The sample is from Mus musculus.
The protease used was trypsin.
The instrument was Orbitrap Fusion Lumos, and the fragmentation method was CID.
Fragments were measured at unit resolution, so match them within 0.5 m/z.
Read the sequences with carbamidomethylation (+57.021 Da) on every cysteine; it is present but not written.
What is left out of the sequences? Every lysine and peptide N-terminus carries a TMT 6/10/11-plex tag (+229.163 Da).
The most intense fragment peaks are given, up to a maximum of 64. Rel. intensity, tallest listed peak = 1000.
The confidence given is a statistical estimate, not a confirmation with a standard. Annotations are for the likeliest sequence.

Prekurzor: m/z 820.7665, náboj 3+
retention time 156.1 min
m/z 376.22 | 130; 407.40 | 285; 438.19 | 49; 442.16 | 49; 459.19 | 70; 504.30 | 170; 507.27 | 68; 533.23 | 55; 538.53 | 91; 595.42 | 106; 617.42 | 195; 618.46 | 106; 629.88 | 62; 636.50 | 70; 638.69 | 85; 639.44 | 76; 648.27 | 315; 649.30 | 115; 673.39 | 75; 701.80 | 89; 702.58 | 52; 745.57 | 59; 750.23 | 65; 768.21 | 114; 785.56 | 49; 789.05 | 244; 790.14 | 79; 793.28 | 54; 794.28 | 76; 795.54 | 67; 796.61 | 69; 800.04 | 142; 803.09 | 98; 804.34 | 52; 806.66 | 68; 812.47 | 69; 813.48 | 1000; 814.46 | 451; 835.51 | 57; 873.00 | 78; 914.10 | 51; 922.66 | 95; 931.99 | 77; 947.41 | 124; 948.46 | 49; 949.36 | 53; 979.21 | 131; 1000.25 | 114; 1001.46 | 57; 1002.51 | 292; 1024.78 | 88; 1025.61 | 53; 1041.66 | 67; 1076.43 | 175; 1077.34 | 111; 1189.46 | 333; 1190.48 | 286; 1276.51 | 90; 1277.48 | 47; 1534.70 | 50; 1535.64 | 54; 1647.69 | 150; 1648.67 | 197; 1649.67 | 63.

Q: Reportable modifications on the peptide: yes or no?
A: Modifications to report: none.

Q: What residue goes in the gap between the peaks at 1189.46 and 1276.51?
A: Observed 87.05, residue mass 87.03, matched to serine (S).

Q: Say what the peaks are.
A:
| m/z | ion |
|---|---|
| 376.22 | y1 |
| 407.40 | y5++ |
| 504.30 | y2 |
| 533.23 | b3 |
| 595.42 | b9++ |
| 617.42 | y3 |
| 618.46 | y3 13C |
| 629.88 | b10-H2O++ |
| 636.50 | y10++ |
| 638.69 | b10++ |
| 648.27 | b4 |
| 649.30 | b4 13C |
| 673.39 | b11-H2O++ |
| 701.80 | b12-H2O++ |
| 768.21 | b13++ |
| 795.54 | y5-H2O |
| 813.48 | y5 |
| 814.46 | y5 13C |
| 873.00 | b15++ |
| 922.66 | b16++ |
| 947.41 | b7 |
| 948.46 | b7 13C |
| 979.21 | b17++ |
| 1076.43 | b8 |
| 1077.34 | b8 13C |
| 1189.46 | b9 |
| 1190.48 | b9 13C |
| 1276.51 | b10 |
| 1277.48 | b10 13C |
| 1534.70 | b13 |
| 1535.64 | b13 13C |
| 1647.69 | b14 |

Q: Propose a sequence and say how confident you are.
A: SSEDPSDEISSGNIPVLQK
Reliability: confident

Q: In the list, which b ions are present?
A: b3, b4, b7, b8, b9, b10, b13, b14, b15, b16 and b17.

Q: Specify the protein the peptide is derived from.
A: E3 ubiquitin-protein ligase MIB1 (Mib1, Q80SY4), residues 918 to 936.

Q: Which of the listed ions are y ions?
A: y1, y2, y3, y5 and y10.

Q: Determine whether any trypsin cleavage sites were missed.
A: There are none.